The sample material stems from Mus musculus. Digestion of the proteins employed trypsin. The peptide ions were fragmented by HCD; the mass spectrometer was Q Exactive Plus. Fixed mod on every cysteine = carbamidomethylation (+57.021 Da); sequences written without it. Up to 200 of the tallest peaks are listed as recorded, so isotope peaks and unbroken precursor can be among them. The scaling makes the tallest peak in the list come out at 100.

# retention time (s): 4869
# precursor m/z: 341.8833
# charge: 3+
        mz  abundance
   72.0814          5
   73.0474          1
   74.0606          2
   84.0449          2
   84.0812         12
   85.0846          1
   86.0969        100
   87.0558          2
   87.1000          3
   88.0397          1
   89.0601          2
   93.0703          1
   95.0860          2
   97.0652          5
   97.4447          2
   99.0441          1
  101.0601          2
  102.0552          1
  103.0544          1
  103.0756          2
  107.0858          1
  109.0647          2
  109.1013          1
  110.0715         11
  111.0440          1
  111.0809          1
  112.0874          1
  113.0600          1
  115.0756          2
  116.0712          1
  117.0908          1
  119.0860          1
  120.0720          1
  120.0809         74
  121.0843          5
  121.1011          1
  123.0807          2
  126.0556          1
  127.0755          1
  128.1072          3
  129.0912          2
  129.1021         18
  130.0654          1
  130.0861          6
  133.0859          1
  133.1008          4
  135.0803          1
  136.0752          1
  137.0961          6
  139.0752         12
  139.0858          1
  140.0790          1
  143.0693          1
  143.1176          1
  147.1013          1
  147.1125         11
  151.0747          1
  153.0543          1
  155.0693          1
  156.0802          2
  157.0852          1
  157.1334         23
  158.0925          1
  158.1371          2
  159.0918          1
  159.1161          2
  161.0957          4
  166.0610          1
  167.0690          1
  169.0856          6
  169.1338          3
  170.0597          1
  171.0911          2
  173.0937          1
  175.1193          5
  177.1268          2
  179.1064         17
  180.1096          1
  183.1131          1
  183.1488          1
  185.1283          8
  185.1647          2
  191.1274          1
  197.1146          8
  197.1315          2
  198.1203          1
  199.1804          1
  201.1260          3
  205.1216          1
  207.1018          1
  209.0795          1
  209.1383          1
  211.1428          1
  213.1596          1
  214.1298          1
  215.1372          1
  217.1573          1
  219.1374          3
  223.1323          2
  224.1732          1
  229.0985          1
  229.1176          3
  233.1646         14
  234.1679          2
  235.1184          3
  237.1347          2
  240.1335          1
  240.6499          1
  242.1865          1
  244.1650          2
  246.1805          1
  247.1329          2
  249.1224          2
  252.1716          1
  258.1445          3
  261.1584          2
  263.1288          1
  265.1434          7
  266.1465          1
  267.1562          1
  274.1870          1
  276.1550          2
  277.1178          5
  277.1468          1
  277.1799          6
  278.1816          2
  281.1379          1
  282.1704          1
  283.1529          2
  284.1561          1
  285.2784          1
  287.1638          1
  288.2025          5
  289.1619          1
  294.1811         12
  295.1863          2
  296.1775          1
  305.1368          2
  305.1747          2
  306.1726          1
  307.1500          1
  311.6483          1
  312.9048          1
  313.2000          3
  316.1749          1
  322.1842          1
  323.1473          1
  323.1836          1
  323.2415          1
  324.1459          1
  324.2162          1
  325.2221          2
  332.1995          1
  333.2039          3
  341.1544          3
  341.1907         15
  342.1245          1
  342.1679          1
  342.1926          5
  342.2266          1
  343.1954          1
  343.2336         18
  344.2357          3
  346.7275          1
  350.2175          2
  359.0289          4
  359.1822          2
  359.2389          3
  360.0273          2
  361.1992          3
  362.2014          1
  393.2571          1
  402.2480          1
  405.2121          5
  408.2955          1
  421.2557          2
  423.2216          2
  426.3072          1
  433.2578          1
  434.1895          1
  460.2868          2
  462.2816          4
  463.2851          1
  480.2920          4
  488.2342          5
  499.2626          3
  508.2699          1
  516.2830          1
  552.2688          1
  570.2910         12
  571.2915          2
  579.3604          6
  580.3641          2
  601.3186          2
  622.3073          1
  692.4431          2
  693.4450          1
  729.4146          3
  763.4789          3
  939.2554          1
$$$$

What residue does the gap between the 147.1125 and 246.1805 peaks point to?
The gap equals 99.0680 and corresponds to valine (V), which has a residue mass of 99.0684.

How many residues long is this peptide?
9 residues.

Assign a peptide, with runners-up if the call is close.
FLAIVHPVK [firm, 98%]

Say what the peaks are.
immonium V = 72.0814 | y1 2+ = 74.0606 | immonium K-NH3 = 84.0812 | immonium K-NH3 iso1 = 85.0846 | immonium L/I = 86.0969 | immonium L/I iso1 = 87.1000 | immonium H = 110.0715 | immonium F = 120.0809 | immonium F iso1 = 121.0843 | y1-H2O = 129.1021 | y1-NH3 = 130.0861 | y1 = 147.1125 | int. LA-CO = 157.1334 | int. LA-CO iso1 = 158.1371 | int. LA = 185.1283 | int. IV-CO = 185.1647 | int. VH-CO = 209.1383 | int. IV = 213.1596 | a2 = 233.1646 | a2 iso1 = 234.1679 | int. HP = 235.1184 | int. VH = 237.1347 | y4 2+ = 240.6499 | y2 = 246.1805 | b2 = 261.1584 | y3-H2O = 325.2221 | b3 = 332.1995 | y6 2+ = 346.7275 | int. IVH = 350.2175 | int. AIVH = 421.2557 | int. VHPV = 433.2578 | y4-H2O = 462.2816 | y4-H2O iso1 = 463.2851 | y4 = 480.2920 | y5 = 579.3604 | y5 iso1 = 580.3641 | y6 = 692.4431 | y6 iso1 = 693.4450 | y7 = 763.4789

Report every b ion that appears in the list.
b2 and b3.